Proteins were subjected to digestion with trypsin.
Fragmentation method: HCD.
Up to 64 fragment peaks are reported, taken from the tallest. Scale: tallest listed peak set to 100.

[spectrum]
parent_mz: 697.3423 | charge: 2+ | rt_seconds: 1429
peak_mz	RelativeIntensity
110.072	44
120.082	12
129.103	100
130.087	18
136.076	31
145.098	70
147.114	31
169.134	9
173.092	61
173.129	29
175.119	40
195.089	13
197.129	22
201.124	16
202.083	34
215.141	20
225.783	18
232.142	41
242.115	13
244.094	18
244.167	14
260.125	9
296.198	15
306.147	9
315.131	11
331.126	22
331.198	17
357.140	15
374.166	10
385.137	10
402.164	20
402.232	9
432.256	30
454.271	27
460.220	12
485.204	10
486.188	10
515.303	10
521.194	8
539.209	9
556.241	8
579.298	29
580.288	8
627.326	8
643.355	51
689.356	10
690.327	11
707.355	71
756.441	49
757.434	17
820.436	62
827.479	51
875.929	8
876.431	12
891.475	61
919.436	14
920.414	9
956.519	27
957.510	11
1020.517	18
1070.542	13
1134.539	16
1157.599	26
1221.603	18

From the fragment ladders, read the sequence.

Precursor record: m/z 697.3423 | charge 2+ | neutral mass 1392.670 Da.

y series, reading in from the C-terminus, initial value water plus a proton (19.018):
y1 175.119: +156.101 = R
y2 232.142: +57.023 = G
y4 432.256: +200.114 = a gap that fits L/I + S, or T + V (order open)
y5 579.298: +147.042 = M(+15.99)
y6 707.355: +128.057 = Q
y7 820.436: +113.081 = L/I
y8 891.475: +71.039 = A
y9 1020.517: +129.042 = E
y11 1221.603: +201.086 = a gap that fits N + S (order open)
Final y -> MH+: 172.07 = a gap that fits A + T (order open)

b ladder from the N-terminus, baseline proton = 1.007:
b2 173.092: +172.085 = a gap that fits A + T (order open)
b3 260.125: +87.033 = S
b4 374.166: +114.041 = N

So far the sequence reads [172.085]SNEALQM[Oxidation][200.114]GR, with masses in place of the unread parts. L = Leu or Ile.

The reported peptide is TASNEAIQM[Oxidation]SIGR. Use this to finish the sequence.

The gap of 172.085 is TA, calculated 172.085.
The gap of 200.114 is SI, calculated 200.116.
The peptide's calculated mass is 1392.667 Da.

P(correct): 99%
Ions assigned:
145.098 → a2
173.092 → b2
175.119 → y1
232.142 → y2
242.115 → b3-H2O
260.125 → b3
315.131 → NEA internal
331.126 → SNE internal
357.140 → b4-NH3
374.166 → b4
402.164 → ASNE internal
432.256 → y4
460.220 → AIQM[Oxidation] internal
485.204 → b5-H2O
486.188 → b5-NH3
556.241 → b6-H2O
579.298 → y5
643.355 → y6-CH4SO
690.327 → y6-NH3
707.355 → y6
756.441 → y7-CH4SO
820.436 → y7
827.479 → y8-CH4SO
891.475 → y8
956.519 → y9-CH4SO
1020.517 → y9
1134.539 → y10
1157.599 → y11-CH4SO
1221.603 → y11